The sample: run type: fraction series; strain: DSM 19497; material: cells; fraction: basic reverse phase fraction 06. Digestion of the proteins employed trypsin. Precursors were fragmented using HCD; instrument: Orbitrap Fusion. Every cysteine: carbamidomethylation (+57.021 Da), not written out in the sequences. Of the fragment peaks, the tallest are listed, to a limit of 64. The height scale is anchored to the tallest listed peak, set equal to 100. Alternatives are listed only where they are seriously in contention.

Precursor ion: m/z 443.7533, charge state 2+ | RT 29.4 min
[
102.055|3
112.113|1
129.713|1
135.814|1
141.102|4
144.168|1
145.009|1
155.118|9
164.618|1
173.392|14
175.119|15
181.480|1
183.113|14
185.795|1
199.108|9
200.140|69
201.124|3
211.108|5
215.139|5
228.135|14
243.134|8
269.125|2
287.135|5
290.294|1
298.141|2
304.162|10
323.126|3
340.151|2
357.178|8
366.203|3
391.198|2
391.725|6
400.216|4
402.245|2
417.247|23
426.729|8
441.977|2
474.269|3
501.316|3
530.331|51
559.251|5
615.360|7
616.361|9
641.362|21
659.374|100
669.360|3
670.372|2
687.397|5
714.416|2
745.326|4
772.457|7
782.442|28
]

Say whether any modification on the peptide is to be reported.
No.

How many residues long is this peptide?
Its length is 7 residues.

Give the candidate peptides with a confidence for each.
  NLELLER (almost certain, 99%)

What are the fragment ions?
- y5, 659.374
- a2, 200.140
- y4, 530.331
- y3, 417.247
- y5-H2O, 641.362
- y1, 175.119
- b2, 228.135
- y2, 304.162
- internal LE, 243.134
- b3, 357.178
- y6, 772.457
- b2-NH3, 211.108
- y2-NH3, 287.135
- internal LE-CO, 215.139
- y3-NH3, 400.216
- imm E, 102.055
- b3-NH3, 340.151

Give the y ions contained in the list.
y1, y2, y3, y4, y5 and y6.